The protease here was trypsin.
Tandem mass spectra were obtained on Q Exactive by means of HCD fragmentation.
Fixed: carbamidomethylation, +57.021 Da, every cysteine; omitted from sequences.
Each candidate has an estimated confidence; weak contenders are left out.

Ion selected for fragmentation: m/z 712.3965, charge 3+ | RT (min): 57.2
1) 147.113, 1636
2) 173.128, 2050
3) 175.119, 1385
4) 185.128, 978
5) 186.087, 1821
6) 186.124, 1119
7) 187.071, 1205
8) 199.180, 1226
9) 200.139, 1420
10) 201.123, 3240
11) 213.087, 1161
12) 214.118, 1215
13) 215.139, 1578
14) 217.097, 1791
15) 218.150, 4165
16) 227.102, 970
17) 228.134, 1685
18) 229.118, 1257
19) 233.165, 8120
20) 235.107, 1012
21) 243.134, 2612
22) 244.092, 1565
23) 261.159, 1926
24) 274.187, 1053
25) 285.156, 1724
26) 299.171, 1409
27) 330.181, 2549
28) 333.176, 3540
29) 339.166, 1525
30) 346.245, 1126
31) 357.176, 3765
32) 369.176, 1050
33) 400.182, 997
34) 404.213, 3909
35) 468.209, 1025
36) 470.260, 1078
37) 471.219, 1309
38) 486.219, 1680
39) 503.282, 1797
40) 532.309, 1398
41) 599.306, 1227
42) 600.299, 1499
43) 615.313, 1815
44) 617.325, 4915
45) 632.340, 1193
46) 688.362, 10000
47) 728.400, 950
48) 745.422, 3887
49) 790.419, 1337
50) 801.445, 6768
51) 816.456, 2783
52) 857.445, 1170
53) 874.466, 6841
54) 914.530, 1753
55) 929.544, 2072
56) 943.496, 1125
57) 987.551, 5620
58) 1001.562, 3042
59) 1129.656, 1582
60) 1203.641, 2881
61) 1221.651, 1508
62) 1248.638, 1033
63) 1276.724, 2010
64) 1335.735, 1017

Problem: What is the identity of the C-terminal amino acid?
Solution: Lysine, i.e. K.

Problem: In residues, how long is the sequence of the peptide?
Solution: Length: 19 residues.

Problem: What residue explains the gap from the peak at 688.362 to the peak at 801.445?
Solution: The residue mass of leucine or isoleucine (L/I) is 113.084, which matches the gap of 113.083.

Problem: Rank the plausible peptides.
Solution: KFIENLEIFSLLANVADAK (firm)

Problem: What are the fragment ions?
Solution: y(1)+ = 147.113, internal LA = 185.128, internal AN = 186.087, b(3)-H2O++ = 186.124, internal AD = 187.071, y(2)-H2O+ = 200.139, y(2)-NH3+ = 201.123, internal NV = 214.118, internal IE-CO = 215.139, internal FS-H2O = 217.097, y(2)+ = 218.150, internal NL = 228.134, internal FI-CO = 233.165, internal FS = 235.107, internal IE = 243.134, internal EN = 244.092, internal FI = 261.159, internal ANV = 285.156, internal LAN = 299.171, y(3)+ = 333.176, internal IEN-H2O = 339.166, internal IEN = 357.176, internal NVAD = 400.182, y(4)+ = 404.213, internal IENL = 470.260, internal ENLE = 486.219, y(5)+ = 503.282, y(6)-NH3+ = 600.299, b(5)-NH3+ = 615.313, y(6)+ = 617.325, b(5)+ = 632.340, y(7)+ = 688.362, b(6)-NH3+ = 728.400, b(6)+ = 745.422, y(8)+ = 801.445, b(7)-NH3+ = 857.445, b(7)+ = 874.466, y(9)+ = 914.530, b(8)+ = 987.551, y(10)+ = 1001.562, b(10)-H2O+ = 1203.641, b(10)+ = 1221.651

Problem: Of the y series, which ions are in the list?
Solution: y1, y2, y3, y4, y5, y6, y7, y8, y9 and y10.

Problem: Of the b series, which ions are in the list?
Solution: b5, b6, b7, b8 and b10.